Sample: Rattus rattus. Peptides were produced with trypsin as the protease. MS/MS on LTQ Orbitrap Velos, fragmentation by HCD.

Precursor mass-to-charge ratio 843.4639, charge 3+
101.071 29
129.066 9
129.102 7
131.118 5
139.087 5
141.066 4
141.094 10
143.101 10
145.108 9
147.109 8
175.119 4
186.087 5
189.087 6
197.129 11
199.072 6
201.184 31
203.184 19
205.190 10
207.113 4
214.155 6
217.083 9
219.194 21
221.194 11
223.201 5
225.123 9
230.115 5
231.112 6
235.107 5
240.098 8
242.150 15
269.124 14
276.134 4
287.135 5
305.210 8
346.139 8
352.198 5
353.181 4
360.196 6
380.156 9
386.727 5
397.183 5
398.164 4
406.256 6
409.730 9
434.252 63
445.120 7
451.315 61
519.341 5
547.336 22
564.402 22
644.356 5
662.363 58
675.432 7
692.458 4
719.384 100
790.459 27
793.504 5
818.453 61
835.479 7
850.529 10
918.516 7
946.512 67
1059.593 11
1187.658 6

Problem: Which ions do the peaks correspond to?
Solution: 451.315 is y1, 564.402 is y2, 692.458 is y3, 793.504 is y4, 850.529 is y5, 434.252 is b1, 547.336 is b2, 662.363 is b3, 719.384 is b4, 818.453 is b5, 946.512 is b6, 1059.593 is b7, 1187.658 is b8, 675.432 is y3-17, 644.356 is b3-18, 406.256 is a1, 519.341 is a2, 790.459 is a5, 918.516 is a6, 186.087 is QG internal, 189.087 is SE-28 internal, 199.072 is SE-18 internal, 207.113 is FS-28 internal, 214.155 is QL-28 internal, 217.083 is SE internal, 230.115 is TQ internal, 235.107 is FS internal, 242.150 is QL internal, 269.124 is QGT-18 internal, 276.134 is QF internal, 287.135 is QGT internal, 101.071 is Imm-Q, 305.210 is whole tag

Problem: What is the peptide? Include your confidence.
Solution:
- (itraq8)-ELDGVQLQFSEQGTQIK(itraq8) [0.99]

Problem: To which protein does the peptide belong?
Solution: Rat GCP360 (Golgb1, Q63714, Rattus norvegicus), residues 769 to 785.

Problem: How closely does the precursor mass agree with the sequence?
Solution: Referenced to the computed m/z of 843.4654, the error is -1.8 ppm.